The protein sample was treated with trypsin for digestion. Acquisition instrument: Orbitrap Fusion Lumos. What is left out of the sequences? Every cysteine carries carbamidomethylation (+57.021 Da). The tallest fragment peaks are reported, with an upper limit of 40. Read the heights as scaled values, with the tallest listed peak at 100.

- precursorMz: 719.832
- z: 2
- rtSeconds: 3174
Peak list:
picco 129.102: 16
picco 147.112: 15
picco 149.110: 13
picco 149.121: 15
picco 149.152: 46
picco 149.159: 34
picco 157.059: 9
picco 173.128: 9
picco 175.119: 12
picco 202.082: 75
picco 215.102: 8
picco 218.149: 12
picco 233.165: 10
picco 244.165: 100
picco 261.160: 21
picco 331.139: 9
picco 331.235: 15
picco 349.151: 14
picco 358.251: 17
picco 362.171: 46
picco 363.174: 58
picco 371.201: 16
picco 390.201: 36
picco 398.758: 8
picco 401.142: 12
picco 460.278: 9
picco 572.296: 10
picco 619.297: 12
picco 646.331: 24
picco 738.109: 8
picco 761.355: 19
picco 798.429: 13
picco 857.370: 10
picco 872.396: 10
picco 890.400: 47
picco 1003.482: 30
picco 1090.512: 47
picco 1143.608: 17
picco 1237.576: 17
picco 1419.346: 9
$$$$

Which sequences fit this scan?
1) SNFSLEDFQHSK (0.99)

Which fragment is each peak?
129.102 y1-H2O, 147.112 y1, 202.082 b2, 331.139 b3-H2O, 349.151 b3, 371.201 y3, 619.297 y10^2+, 646.331 y5, 761.355 y6, 872.396 y7-H2O, 890.400 y7, 1003.482 y8, 1090.512 y9, 1237.576 y10

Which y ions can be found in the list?
y1, y3, y5, y6, y7, y8, y9 and y10.